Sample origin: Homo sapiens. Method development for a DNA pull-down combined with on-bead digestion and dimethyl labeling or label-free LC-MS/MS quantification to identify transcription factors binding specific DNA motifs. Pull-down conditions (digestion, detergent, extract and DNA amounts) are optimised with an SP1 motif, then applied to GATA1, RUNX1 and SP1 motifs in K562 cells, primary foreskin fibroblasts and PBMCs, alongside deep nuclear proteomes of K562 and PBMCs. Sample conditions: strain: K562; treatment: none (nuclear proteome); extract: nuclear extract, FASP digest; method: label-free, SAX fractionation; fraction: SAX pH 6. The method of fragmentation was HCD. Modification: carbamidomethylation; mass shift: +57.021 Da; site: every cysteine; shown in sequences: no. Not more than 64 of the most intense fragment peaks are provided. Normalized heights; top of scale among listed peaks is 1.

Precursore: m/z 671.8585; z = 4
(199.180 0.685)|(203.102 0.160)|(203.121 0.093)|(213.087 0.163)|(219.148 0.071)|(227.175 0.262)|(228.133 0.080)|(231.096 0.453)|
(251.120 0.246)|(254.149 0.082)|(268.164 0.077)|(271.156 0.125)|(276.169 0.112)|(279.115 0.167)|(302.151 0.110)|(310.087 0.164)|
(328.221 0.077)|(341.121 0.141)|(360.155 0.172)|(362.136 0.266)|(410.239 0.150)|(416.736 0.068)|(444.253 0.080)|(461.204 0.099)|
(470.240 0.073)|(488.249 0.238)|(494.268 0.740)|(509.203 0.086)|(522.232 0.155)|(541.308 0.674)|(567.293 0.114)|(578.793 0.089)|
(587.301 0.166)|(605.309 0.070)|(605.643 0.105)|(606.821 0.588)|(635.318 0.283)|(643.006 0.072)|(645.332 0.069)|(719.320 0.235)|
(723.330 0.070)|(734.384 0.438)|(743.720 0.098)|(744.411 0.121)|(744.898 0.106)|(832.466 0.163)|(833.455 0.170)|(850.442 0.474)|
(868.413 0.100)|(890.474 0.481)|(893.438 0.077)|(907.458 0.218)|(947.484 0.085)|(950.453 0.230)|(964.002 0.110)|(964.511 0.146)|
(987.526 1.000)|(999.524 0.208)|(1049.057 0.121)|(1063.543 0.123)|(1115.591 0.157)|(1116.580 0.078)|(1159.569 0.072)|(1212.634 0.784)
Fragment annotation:
276.17	y(2) +TR
444.25	y(4) +PA
541.31	y(5) +P
271.16	y(5)²⁺
832.47	y(7) +YK
416.74	y(7)²⁺
947.48	y(8) +D
1115.59	y(10) +PA
1212.63	y(11) +P
606.82	y(11)²⁺
744.41	y(13)²⁺ +FK
850.44	y(15)²⁺ +PD
567.29	y(15)³⁺
907.46	y(16)²⁺ +N
605.31	y(16)³⁺
964.00	y(17)²⁺ +L
643.01	y(17)³⁺
999.52	y(18)²⁺ +A
1049.06	y(19)²⁺ +V
227.18	b(2) +LI
328.22	b(3) +T
1063.54	b(19)-H2O²⁺
199.18	a(2)
203.10	int. TE-CO
213.09	int. PD
228.13	int. LN
231.10	int. TE
302.15	int. MVA
360.16	int. PDF
362.14	int. TEM
461.20	int. TEMV
488.25	int. PDFK
605.64	y(16)³⁺ isotope
964.51	y(17)²⁺ isotope
What it could be:
  LITEMVALNPDFKPPADYKPPATR (0.99)
Elemental formula: C123H194N30O35S; Matched intensity: 55%; Observed mass: 2683.405 Da